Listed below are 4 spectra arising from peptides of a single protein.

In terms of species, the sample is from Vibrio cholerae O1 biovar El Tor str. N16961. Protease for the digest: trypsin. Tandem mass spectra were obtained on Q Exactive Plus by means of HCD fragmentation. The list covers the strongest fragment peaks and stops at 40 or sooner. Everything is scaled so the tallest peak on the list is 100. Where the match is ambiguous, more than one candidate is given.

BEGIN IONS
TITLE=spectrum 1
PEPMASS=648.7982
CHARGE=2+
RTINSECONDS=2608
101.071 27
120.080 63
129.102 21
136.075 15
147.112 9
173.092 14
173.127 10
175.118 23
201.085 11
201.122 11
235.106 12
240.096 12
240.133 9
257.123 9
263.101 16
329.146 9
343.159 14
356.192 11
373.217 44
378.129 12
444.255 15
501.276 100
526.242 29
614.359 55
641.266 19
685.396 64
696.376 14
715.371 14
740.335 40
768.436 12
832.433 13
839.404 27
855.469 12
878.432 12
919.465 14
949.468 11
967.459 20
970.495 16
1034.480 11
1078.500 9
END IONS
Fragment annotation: 120.080: immonium F, 175.118: y1+, 235.106: a2+, 263.101: b2+, 356.192: y3-NH3+, 373.217: y3+, 378.129: b3+, 444.255: y4+, 501.276: y5+, 614.359: y6+, 685.396: y7+, 768.436: y8-CH4SO+, 832.433: y8+, 855.469: y9-CH4SO+, 919.465: y9+, 970.495: y10-CH4SO+, 1034.480: y10+
Proposed sequence: FDDSM[Oxidation]ALGAPTR
Certainty: confident, 99%

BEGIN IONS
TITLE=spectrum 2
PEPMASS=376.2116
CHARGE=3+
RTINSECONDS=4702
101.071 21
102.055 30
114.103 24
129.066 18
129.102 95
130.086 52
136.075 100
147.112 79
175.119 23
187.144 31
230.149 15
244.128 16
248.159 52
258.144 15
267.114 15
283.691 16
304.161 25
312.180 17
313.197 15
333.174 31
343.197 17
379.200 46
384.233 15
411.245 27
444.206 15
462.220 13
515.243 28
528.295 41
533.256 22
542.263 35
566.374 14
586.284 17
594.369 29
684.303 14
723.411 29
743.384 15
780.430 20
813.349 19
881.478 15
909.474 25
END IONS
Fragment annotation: 101.071: a2+, 102.055: immonium E, 129.066: b2+, 129.102: y1-H2O+, 130.086: y1-NH3+, 147.112: y1+, 258.144: y2-H2O+, 313.197: internal GVR, 333.174: y3+, 384.233: b4+, 444.206: y4-H2O+, 462.220: y4+, 515.243: y5-H2O+, 528.295: y10++, 533.256: y5+, 566.374: a6+, 594.369: b6+, 743.384: y7+, 881.478: y8-H2O+
Proposed sequence: AGVRPIAEGEK
Certainty: confident, 99%

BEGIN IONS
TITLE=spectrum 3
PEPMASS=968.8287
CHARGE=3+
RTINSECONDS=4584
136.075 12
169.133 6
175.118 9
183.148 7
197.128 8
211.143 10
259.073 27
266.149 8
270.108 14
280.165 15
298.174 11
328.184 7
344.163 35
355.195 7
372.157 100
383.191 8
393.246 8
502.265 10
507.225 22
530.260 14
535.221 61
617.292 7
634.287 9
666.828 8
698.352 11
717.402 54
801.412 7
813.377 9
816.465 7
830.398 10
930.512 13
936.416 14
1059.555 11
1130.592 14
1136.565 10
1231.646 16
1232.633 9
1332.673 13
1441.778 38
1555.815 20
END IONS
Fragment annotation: 136.075: immonium Y, 169.133: internal VP-CO, 175.118: y1+, 183.148: internal PL-CO, 197.128: internal VP, 211.143: internal PL, 259.073: b2+, 270.108: internal PGD, 344.163: a3+, 372.157: b3+, 383.191: internal PGDL, 507.225: a4+, 530.260: internal PGDLF, 535.221: b4+, 617.292: internal PGDLFS, 634.287: b5+, 717.402: y6+, 816.465: y7+, 930.512: y8+, 1059.555: y9+, 1130.592: y10+, 1231.646: y11+, 1441.778: y13+, 1555.815: y14+
Proposed sequence: [Gln->pyro-Glu]-QM[Oxidation]IYVPGDLFSVNPLTAENVPNLFAR
Certainty: confident, 99%

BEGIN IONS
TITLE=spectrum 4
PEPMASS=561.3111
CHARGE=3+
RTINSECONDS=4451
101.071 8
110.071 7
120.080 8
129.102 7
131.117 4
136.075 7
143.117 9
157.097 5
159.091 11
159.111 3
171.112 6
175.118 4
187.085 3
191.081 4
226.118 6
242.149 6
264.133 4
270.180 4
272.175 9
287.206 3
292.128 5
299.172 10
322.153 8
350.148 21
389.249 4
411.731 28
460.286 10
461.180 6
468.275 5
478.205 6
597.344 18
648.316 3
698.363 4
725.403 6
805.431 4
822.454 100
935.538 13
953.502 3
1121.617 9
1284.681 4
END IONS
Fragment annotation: 101.071: immonium Q, 110.071: immonium H, 129.102: a2+, 136.075: immonium Y, 143.117: internal GL-CO, 157.097: b2+, 159.091: immonium W, 171.112: internal GL, 175.118: y1+, 226.118: internal PQ, 242.149: internal LQ, 264.133: internal QY-CO, 270.180: b3+, 292.128: internal QY, 299.172: internal GLQ, 322.153: internal YW-CO, 350.148: internal YW, 389.249: y3+, 411.731: y7++, 460.286: y4+, 468.275: y8++, 478.205: internal QYW, 597.344: y5+, 698.363: y11-NH3++, 725.403: y6+, 805.431: y7-NH3+, 822.454: y7+, 935.538: y8+, 1121.617: y9+, 1284.681: y10+
Proposed sequence: VGLQYWIPQHALTR
Certainty: confident, 99%

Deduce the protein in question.
Phosphatidylserine decarboxylase proenzyme (psd, Q9KV19).

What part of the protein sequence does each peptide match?
VGLQYWIPQHALTR (6-19), AGVRPIAEGEK (72-82), QMIYVPGDLFSVNPLTAENVPNLFAR (155-180), FDDSMALGAPTR (265-276).

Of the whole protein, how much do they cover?
22% of the protein: 63 of 285 residues.